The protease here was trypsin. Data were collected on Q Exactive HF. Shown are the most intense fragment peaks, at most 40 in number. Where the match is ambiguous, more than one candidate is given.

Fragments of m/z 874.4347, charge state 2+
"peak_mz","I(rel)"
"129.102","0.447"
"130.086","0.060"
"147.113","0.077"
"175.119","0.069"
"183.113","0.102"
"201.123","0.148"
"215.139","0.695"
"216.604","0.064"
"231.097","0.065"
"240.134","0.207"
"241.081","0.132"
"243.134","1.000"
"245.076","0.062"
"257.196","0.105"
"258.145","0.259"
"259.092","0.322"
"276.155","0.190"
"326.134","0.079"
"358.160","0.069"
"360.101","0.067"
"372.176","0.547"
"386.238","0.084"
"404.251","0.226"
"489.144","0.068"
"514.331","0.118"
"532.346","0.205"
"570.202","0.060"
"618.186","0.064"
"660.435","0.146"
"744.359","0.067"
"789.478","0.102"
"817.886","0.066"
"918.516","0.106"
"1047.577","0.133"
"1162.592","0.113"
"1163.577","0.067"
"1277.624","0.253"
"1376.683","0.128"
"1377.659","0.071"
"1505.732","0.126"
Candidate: IEEVDDEEEKKKEK [very high, 99%]
Formula: C73H122N18O31
Bonds covered: 13 of 13
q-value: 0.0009
Protein match: Heat shock protein 90 (ALT_6324, A0AAN4PLP3)
Protein positions: 237-250
Residues whose order the peaks leave open: none
What each peak is:
y1-18: 129.10
y1-17: 130.09
y1: 147.11
a2: 215.14
internal-EE-28: 231.10
internal-EE-18: 241.08
b2: 243.13
internal-DE: 245.08
internal-KK: 257.20
y2-18: 258.15
internal-EE: 259.09
y2: 276.16
internal-EEV: 358.16
internal-DDE: 360.10
b3: 372.18
y3-18: 386.24
y3: 404.25
internal-DDEE: 489.14
y4-18: 514.33
y4: 532.35
y5: 660.44
y12-18^2+: 744.36
y6: 789.48
y13^2+: 817.89
y7: 918.52
y8: 1047.58
y9: 1162.59
y10: 1277.62
y11: 1376.68
y12: 1505.73